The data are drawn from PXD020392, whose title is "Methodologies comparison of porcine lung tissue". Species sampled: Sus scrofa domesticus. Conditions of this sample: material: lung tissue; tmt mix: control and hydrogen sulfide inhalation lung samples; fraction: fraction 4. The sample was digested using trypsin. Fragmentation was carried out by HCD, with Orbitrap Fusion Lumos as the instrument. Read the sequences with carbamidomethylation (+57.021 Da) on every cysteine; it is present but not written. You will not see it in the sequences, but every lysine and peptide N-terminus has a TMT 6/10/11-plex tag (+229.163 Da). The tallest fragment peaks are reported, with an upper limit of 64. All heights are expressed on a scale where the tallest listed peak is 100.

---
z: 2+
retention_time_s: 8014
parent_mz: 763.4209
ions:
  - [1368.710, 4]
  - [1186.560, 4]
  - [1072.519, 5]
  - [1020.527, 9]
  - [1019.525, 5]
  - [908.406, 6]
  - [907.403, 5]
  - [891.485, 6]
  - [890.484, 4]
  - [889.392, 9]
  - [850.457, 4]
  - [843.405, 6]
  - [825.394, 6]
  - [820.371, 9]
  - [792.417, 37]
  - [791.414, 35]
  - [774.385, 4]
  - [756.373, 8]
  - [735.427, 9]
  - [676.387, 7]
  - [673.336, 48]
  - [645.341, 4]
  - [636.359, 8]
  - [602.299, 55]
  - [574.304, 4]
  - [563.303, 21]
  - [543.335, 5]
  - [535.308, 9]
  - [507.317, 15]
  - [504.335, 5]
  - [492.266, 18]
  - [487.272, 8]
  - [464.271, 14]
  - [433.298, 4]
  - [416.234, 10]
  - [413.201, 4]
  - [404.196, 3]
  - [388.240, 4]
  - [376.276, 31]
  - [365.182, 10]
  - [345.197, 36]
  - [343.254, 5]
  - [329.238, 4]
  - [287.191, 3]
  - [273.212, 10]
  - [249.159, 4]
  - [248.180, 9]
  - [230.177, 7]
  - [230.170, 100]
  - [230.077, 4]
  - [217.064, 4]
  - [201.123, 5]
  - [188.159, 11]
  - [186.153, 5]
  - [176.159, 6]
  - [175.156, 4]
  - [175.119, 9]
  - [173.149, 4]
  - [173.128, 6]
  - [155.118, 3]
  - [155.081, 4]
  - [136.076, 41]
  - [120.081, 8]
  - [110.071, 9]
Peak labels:
tag ion: 230.170
b1: 345.197
b5: 791.414
y1: 376.276
b3: 563.303
b2: 492.266
y2: 507.317
a2: 464.271
y4: 735.427
a3: 535.308
imm. F: 120.081
y3: 636.359
b4: 676.387
b7: 1019.525
b6: 890.484
y5: 850.457
Putative peptide: DFALDVEMK
Confidence in the match: 99%
Chemical formula: C63[13C]8H114N12[15N]2O20S; Calculated mass: 1524.8264 Da; Mass error: +0.6 ppm; Cleavages seen: 8 of 8; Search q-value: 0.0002; Taxon: Sus scrofa; Order not fixed by the main ion series: none